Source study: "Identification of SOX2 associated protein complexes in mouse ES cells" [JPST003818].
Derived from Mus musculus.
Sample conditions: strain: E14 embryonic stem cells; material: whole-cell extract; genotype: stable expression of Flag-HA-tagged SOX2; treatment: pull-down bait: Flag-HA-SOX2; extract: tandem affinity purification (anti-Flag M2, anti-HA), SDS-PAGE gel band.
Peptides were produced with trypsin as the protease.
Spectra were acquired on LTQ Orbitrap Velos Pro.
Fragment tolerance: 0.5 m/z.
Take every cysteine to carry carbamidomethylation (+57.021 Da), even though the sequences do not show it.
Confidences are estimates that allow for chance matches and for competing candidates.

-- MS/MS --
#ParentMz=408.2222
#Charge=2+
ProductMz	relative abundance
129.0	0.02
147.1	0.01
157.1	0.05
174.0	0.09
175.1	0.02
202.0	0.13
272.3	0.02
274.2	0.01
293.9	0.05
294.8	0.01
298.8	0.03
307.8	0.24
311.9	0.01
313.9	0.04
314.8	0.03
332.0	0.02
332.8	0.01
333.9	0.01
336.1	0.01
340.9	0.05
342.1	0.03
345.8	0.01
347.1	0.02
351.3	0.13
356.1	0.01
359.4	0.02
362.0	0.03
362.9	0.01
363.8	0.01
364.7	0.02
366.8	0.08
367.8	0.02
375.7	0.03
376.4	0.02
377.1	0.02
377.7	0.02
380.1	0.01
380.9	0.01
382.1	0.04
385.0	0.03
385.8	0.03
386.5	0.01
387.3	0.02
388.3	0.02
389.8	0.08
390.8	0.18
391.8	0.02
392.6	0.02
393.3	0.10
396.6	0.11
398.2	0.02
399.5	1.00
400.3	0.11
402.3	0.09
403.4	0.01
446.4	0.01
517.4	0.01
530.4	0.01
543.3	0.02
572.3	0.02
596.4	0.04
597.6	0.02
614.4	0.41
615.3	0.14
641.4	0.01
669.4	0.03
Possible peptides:
  NSPDRVK, 65%
  none of these, 35%
Precursor neutral mass: 814.430 Da
Marked peaks: y3 (402.3), y5 (614.4), y5^2 (307.8), y6^2 (351.3), b2 (202.0), b6 (669.4), y5-H2O (596.4), a2 (174.0), precursor-H2O^2 (399.5), y3 isotope (403.4), y5-H2O isotope (597.6), y5 isotope (615.3)